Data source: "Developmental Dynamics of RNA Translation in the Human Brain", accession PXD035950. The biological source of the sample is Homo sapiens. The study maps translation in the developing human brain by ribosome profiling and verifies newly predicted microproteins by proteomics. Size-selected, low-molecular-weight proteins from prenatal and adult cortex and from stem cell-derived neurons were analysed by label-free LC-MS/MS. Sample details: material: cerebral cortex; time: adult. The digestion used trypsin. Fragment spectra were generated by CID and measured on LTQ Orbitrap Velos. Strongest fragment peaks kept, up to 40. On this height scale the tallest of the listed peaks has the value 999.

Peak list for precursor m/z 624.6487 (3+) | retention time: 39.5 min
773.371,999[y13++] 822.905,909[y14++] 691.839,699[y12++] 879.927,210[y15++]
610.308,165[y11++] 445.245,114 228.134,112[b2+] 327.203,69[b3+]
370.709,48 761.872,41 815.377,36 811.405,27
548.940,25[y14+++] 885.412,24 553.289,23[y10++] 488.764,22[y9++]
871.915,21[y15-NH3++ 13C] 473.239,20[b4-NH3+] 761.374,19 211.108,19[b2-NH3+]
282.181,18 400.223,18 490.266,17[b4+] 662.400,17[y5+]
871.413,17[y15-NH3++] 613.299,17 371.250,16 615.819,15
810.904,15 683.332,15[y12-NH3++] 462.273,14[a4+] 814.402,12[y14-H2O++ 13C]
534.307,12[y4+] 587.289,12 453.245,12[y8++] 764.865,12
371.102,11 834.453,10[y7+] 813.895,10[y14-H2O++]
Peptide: INVYYNEAAGN(deam)KYVPR - highly likely, 95%
Elemental formula: C85H126N22O26 | Calculated mass: 1870.9214 Da | Share of listed intensity explained: 89% | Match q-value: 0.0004 | Protein: Tubulin beta-2A chain (TUBB2A, Q13885) | Location: 47-62 | Taxon: Homo sapiens | Precursor neutral mass: 1870.924 Da